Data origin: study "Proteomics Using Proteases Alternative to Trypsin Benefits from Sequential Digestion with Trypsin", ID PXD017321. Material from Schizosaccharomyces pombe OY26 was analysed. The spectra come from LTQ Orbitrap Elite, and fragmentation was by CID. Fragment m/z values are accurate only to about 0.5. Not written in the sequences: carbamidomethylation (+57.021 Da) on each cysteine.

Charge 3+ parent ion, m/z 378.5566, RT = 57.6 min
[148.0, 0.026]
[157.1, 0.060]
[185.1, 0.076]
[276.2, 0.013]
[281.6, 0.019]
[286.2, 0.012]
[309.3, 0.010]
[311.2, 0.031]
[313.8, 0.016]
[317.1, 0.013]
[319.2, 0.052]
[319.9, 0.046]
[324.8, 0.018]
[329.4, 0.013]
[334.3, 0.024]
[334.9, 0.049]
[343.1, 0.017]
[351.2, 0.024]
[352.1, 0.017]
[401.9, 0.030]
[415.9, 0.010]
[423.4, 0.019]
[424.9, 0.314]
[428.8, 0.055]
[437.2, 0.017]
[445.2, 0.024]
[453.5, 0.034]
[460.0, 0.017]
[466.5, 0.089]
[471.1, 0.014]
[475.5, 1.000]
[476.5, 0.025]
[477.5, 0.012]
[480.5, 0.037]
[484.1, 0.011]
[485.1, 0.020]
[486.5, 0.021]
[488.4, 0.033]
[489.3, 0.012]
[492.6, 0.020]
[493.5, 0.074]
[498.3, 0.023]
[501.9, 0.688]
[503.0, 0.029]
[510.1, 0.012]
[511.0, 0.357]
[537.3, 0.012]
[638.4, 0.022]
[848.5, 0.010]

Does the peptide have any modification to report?
No, none to report.

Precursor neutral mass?
From (m/z − 1.00728) × 3 we get 1132.648 Da.

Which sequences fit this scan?
LATPISKFKE
Probability correct: 0.99

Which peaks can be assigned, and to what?
148.0 y1+, 157.1 a2+, 185.1 b2+, 319.9 y5++, 424.9 y7++, 466.5 y8-H2O++, 475.5 y8++, 501.9 y9-H2O++, 511.0 y9++, 638.4 y5+

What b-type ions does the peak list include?
b2.